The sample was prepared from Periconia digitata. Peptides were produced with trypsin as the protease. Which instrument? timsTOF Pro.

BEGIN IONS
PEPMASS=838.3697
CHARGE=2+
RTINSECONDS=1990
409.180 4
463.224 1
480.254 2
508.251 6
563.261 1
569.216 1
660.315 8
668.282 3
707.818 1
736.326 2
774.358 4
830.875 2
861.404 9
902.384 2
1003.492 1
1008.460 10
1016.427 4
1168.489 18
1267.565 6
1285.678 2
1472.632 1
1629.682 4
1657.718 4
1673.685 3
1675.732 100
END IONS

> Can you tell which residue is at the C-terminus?
That is lysine (K).

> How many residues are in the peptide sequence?
Number of residues: 15.

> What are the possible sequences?
GFGFVC[+57.0215]FSNPDEATK, probability 0.99

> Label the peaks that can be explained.
b4 409.180, b5 508.251, y5 563.261, y6 660.315, b6 668.282, y12++ 707.818, y13++ 736.326, y7 774.358, y8 861.404, b8 902.384, y9 1008.460, b9 1016.427, y10 1168.489, y11 1267.565, prec 1675.732